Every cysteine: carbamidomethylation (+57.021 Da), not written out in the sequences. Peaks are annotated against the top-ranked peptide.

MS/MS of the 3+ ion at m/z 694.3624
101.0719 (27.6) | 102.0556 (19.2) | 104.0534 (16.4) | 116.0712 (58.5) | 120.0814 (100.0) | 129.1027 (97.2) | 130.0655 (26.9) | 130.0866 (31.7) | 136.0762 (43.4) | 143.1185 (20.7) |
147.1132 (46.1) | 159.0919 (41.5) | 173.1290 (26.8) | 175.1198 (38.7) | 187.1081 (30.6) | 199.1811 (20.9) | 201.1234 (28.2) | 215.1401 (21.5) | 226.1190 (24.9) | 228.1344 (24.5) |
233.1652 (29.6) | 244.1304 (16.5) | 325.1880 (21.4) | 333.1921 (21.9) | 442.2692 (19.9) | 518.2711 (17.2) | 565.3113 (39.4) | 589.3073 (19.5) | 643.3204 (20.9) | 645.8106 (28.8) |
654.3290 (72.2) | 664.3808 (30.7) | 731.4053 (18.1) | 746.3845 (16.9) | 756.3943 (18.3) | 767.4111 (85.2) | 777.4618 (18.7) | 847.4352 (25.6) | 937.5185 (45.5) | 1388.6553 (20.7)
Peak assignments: 147.1132 y_1; 654.3290 y_6; 767.4111 y_7; 937.5185 y_9; 244.1304 b_2; 442.2692 b_4; 129.1027 y_1-H2O; 130.0866 y_1-NH3; 201.1234 y_2-NH3; 226.1190 b_2-H2O; 325.1880 b_3-H2O; 104.0534 immonium M; 120.0814 immonium F
Best match: DKVVLDVGCGTGILSMFAAK (90%)
Formula: C91H153N23O28S2
Theoretical neutral mass: 2080.0697 Da
Mass error: -2.1 ppm
From protein: type I protein arginine methyltransferase (TB927.1.4690, Q4GYA9)
Protein positions: 54-73
Protein's organism: Trypanosoma brucei
Order not fixed by the main ion series: D1-K2, L5-T11, G12-I13, S15-A19

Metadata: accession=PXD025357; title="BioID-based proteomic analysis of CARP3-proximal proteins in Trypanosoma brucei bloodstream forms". The origin of the sample is Trypanosoma brucei. Sample details: material: cells; time: bloodstream form. Digested with trypsin. The data come from Q Exactive. Fragments with a clear isotope pattern were recalculated as singly charged ions.